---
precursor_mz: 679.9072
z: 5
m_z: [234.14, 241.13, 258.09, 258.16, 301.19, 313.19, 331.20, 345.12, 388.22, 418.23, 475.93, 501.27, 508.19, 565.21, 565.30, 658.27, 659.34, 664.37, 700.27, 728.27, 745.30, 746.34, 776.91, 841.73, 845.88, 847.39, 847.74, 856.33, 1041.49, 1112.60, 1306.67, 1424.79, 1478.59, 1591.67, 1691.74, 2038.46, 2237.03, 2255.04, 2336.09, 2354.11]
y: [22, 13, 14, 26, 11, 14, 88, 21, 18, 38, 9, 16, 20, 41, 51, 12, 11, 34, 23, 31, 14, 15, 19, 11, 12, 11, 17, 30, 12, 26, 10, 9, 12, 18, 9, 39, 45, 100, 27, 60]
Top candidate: SPC(cam)YGYQWVSEEHEEAHH(cam)TAYLVFSPSK
Probability correct: 50%
Close rivals: SPC(cam)YGYQWVSEEHEEAH(cam)HTAYLVFSPSK (confidence 10%); SPC(cam)YGYQWVSEEH(cam)EEAHHTAYLVFSPSK (confidence 10%)
Precursor neutral mass: 3394.500 Da
Ions assigned for the leading candidate:
234.14 y2
258.09 internal PC(cam)
313.19 y3-H2O
331.20 y3
345.12 b3
418.23 y4
508.19 b4
565.21 b5
565.30 y5
664.37 y6
700.27 a6
728.27 b6
847.39 y21^3
856.33 b7
1112.60 y10
1306.67 y11
2237.03 y19-H2O
2255.04 y19
2336.09 y20-H2O
2354.11 y20

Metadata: The sample derives from Homo sapiens. Conditions of this sample: material: cerebrospinal fluid. Peptides were produced with trypsin as the protease. The instrument used was Q Exactive. The software merged each recognised isotope cluster into one peak at charge 1.